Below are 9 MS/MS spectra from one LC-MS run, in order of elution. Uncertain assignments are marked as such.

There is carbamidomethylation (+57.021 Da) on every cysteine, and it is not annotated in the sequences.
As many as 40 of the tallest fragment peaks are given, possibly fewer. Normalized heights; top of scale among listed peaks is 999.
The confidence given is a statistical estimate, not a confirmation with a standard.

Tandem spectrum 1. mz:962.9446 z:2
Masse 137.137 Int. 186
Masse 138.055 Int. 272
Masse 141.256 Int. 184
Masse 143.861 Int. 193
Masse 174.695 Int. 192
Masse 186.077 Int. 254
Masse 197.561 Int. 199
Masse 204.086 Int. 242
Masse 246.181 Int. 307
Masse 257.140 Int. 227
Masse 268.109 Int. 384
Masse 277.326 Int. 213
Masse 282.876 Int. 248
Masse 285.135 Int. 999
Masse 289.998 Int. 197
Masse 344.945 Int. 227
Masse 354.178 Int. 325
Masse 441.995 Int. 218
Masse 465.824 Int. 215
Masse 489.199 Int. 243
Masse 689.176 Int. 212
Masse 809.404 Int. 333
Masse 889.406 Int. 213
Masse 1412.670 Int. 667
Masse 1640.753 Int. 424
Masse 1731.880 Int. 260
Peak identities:
246.181 y2+
809.404 y7+
1412.670 y12+
1640.753 y14+
889.406 y15++
285.135 b2+
257.140 a2+
354.178 internal-PQQ
Leading candidate: FHNNPQQSYSAEFEVK (probable)
Modified residues: none; Intensity explained: 46%; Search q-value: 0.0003

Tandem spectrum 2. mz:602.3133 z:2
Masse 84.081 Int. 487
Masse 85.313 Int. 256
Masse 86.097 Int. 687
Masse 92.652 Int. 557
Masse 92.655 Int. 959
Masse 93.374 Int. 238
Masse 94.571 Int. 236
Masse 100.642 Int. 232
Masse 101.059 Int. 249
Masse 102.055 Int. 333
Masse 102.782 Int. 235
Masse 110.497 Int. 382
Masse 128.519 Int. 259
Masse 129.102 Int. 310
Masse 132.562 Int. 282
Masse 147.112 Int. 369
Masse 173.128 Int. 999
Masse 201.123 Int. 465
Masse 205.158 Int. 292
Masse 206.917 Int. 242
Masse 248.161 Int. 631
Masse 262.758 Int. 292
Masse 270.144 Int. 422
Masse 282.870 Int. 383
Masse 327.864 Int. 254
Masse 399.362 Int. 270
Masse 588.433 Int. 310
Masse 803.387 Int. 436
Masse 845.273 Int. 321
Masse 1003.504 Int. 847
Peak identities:
147.112 y1+
248.161 y2+
1003.504 y10+
201.123 b2+
129.102 y1-H2O+
173.128 a2+
84.081 immonium K-NH3
Leading candidate: TVGQPTVTDGTK (probable)
Modified residues: none; Intensity explained: 34%; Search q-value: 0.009; Protein: Coiled-coil domain containing 88A (CCDC88A, A0A671XZU5)

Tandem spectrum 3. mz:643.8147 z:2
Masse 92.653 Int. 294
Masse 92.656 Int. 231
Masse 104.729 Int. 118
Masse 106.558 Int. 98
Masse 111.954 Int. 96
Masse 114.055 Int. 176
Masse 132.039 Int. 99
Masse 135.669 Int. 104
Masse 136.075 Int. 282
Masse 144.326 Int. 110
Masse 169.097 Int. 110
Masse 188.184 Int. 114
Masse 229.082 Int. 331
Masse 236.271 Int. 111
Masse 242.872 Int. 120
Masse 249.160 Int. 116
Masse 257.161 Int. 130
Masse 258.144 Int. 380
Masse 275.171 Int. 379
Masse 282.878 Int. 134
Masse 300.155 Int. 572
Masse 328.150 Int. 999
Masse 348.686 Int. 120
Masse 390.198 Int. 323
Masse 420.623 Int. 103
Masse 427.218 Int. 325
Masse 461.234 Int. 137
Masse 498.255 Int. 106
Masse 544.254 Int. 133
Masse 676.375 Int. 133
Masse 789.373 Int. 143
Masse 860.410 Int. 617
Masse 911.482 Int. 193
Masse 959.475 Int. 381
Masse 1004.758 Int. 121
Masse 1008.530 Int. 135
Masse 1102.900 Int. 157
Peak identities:
275.171 y2+
390.198 y3+
461.234 y4+
789.373 y7+
860.410 y8+
959.475 y9+
114.055 b1+
229.082 b2+
328.150 b3+
427.218 b4+
498.255 b5+
257.161 y2-H2O+
258.144 y2-NH3+
300.155 a3+
Leading candidate: [+42.0106]-ADVVAEQAADQK (secure)
Modified residues: acetylation on the N-terminus; Intensity explained: 61%; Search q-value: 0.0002; Protein: Methionine aminopeptidase 2 (METAP2, A0A671WX45)

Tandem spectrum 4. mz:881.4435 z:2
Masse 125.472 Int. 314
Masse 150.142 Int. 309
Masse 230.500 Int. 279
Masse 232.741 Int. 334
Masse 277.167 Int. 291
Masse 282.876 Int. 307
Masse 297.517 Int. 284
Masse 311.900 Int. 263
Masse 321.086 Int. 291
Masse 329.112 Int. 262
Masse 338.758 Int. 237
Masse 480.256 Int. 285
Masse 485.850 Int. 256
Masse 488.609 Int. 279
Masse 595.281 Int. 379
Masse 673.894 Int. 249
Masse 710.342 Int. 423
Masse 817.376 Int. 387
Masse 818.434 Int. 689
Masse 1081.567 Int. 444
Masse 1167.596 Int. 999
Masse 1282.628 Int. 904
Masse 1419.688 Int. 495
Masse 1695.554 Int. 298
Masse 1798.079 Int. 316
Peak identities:
818.434 y7+
1167.596 y10+
1282.628 y11+
1419.688 y12+
710.342 y12++
480.256 b5+
595.281 b6+
Leading candidate: LASAHDSYVEISSNLR (probable)
Modified residues: none; Intensity explained: 44%; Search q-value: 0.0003; Protein: Programmed cell death 6-interacting protein (pdcd6ip, A0A671U1Q6)

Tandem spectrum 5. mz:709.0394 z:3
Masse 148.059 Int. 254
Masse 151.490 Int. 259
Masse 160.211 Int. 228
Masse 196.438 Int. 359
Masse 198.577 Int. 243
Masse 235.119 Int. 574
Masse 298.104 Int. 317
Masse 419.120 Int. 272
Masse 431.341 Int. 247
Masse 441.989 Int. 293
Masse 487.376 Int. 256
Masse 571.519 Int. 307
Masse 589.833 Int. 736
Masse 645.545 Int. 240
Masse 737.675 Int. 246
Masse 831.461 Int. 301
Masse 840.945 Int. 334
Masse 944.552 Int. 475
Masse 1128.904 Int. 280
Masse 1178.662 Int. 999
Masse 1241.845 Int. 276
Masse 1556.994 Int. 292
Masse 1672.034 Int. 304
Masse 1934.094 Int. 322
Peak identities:
831.461 y7+
944.552 y8+
1178.662 y10+
589.833 y10++
298.104 b3-H2O+
Leading candidate: EADLQQYVPHLQSNTILR (uncertain)

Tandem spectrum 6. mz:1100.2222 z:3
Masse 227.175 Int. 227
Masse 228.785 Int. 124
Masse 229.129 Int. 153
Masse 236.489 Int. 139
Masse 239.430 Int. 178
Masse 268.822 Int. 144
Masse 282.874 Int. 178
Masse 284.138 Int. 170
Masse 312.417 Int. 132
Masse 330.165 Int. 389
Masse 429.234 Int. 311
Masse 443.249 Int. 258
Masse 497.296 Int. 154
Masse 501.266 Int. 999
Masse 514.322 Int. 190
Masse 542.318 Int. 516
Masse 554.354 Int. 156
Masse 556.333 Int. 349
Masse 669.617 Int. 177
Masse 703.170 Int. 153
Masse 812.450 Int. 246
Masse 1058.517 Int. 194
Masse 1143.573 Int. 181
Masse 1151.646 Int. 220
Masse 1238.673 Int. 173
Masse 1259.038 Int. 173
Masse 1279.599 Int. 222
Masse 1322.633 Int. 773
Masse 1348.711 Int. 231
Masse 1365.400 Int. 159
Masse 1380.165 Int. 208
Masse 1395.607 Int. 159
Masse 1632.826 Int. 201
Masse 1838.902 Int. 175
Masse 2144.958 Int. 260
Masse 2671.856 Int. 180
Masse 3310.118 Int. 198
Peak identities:
501.266 y4+
812.450 y7+
1151.646 y10+
1238.673 y11+
1322.633 y24++
429.234 b4+
542.318 b5+
514.322 a5+
330.165 internal-TDL
443.249 internal-TDLI
Leading candidate: LVTDLIPWDAGTDNGVTYESPNKPTIPQEK (uncertain)

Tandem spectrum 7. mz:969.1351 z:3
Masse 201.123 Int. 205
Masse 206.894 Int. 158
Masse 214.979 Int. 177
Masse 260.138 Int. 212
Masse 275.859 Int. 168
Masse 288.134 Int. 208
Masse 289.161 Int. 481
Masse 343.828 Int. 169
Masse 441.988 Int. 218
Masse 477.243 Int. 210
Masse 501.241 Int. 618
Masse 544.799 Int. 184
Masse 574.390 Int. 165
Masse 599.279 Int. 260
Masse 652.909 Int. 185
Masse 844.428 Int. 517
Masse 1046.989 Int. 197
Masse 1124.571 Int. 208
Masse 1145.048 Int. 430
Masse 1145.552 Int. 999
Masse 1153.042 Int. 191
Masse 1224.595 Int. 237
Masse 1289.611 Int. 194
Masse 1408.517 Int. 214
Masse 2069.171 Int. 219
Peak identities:
289.161 y2+
501.241 y4+
844.428 y7+
1145.048 y20++
201.123 b2+
599.279 b5-H2O+
1145.552 y20++ iso1
Leading candidate: SLTWEPPLPADLHCTDVEPFVPDNR (uncertain)

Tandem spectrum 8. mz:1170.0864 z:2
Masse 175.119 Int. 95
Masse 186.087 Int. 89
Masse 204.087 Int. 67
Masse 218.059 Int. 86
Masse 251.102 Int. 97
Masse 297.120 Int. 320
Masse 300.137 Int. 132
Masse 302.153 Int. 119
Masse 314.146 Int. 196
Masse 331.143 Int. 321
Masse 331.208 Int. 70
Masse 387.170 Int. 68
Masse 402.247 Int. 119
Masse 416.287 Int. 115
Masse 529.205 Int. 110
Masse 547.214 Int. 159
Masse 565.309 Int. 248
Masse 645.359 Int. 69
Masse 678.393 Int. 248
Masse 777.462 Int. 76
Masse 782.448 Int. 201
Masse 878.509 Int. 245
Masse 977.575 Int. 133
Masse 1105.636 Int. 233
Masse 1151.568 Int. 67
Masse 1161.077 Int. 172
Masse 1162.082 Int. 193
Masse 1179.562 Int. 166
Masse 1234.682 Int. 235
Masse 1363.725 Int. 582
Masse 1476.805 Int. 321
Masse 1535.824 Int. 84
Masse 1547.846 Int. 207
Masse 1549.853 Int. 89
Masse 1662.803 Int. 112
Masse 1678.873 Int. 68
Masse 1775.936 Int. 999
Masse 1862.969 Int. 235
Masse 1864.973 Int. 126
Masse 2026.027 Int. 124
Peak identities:
175.119 y1+
331.208 y3+
402.247 y4+
565.309 y5+
678.393 y6+
777.462 y7+
878.509 y8+
977.575 y9+
1105.636 y10+
1234.682 y11+
1363.725 y12+
1476.805 y13+
1547.846 y14+
1678.873 y15+
1775.936 y16+
1862.969 y17+
2026.027 y18+
186.087 b2+
314.146 b3+
297.120 b3-NH3+
547.214 b5-NH3+
1161.077 prec-H2O++
251.102 internal-YS
300.137 internal-PMA
387.170 internal-SPMA
Leading candidate: QGQYSPMAIEEQVTVIYAGVR (secure)
Modified residues: none; Intensity explained: 74%; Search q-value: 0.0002

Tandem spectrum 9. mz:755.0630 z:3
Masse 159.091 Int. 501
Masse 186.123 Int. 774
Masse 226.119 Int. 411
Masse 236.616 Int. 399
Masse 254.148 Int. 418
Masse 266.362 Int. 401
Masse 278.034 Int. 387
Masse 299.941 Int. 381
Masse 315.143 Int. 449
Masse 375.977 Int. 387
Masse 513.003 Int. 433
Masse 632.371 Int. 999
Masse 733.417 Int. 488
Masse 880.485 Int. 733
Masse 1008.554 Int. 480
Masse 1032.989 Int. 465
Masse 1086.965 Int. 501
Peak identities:
632.371 y6+
733.417 y7+
880.485 y8+
1008.554 y9+
186.123 a2+
315.143 internal-WQ
159.091 immonium W
Leading candidate: NVPLQDSITTWQFTGISLSR (uncertain)

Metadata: Material from Sparus aurata was analysed. Recorded for this sample: material: skin mucus; treatment: hypoxia. For digestion, trypsin was used. The experiment used Q Exactive as its mass spectrometer.